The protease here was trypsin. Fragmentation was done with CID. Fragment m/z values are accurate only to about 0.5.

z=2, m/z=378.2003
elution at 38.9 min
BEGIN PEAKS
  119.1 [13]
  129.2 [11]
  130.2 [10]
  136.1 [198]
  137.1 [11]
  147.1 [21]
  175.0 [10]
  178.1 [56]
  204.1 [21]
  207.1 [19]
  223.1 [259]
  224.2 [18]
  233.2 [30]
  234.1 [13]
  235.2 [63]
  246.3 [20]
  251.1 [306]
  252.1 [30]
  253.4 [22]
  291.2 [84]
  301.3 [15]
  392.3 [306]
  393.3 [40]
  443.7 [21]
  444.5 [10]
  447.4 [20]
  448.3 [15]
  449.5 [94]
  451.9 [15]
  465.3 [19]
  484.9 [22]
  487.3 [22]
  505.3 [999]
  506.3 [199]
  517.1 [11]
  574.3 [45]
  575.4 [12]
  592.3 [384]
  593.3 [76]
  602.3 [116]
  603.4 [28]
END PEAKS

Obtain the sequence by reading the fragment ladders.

Taking the precursor at m/z 378.2003 with its charge of 2+, we get a neutral mass of 754.386 Da.

y ions in order from the C-terminus, measured from water plus a proton (19.018):
y1 147.1: +128.1 = K/Q
y2 204.1: +57.0 = G
y3 291.2: +87.1 = S
y4 392.3: +101.1 = T
y5 505.3: +113.0 = L/I
y6 592.3: +87.0 = S
MH+ minus the last y ion: 163.1 = Y

b ions, from the N-terminus, starting at a proton (1.007):
b2 251.1: +250.1 = a gap consistent with H + L/I, or S + Y
b4 465.3: +214.2 = a gap consistent with D + V, or L/I + T
Last b -> MH+ - H2O (whole peptide): 272.1 = an unresolved gap

The peptide in the match is YSITSGK, at 754.386 Da by calculation. Note that the steps do not separate L from I or K from Q.

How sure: very strong
Peak labels: 505.3 is y5 | 592.3 is y6 | 251.1 is b2 | 392.3 is y4 | 223.1 is a2 | 506.3 is y5 isotope | 291.2 is y3 | 593.3 is y6 isotope | 574.3 is y6-H2O | 393.3 is y4 isotope | 233.2 is b2-H2O | 487.3 is y5-H2O | 204.1 is y2 | 147.1 is y1 | 447.4 is b4-H2O | 465.3 is b4